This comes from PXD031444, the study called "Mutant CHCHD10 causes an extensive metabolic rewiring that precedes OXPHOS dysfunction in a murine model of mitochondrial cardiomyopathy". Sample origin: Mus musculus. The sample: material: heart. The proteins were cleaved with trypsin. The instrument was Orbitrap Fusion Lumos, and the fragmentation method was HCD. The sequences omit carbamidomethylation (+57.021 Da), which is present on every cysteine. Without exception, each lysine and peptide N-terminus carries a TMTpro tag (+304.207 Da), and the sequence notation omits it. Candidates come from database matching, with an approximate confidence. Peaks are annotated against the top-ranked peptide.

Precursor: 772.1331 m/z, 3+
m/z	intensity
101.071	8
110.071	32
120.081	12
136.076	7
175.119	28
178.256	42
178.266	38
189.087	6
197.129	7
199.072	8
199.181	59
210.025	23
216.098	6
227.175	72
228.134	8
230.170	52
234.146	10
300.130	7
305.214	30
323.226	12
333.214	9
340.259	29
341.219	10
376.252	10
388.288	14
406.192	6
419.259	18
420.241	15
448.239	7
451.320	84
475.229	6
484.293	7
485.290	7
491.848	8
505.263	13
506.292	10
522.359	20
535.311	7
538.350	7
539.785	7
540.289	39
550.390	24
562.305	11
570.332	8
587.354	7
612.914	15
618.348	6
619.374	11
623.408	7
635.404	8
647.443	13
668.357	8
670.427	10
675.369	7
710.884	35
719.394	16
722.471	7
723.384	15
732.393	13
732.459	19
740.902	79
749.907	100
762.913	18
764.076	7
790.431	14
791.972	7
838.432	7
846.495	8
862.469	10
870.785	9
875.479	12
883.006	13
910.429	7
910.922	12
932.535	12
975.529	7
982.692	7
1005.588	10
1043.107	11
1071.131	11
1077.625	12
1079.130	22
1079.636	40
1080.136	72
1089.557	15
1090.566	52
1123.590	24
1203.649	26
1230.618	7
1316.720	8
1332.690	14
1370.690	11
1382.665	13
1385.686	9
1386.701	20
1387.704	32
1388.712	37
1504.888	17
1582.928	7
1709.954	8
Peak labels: {"y1 +K": 451.320, "y2 +V": 550.390, "y3 +K": 982.692, "y3^2+": 491.848, "y5^2+ +LE": 612.914, "y6^2+ +D": 670.427, "y8 +NE": 1582.928, "y8^2+": 791.972, "b1 +N": 419.259, "b2 +S": 506.292, "b3 +L": 619.374, "b4 +L": 732.459, "b5 +N": 846.495, "b7 +ED": 1090.566, "b8 +L": 1203.649, "b9 +E": 1332.690, "b10^2+ +K": 883.006, "b11^2+ +V": 932.535, "cleaved tag": 305.214}
Top candidate: NSLLNEDLEKVK - 99%
Modifications: only the fixed ones; Molecular formula: C84[13C]21H179N19[15N]6O31; Calculated monoisotopic mass: 2313.3725 Da; Precursor error: +2.1 ppm; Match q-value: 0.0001; Stretches of unproven order: none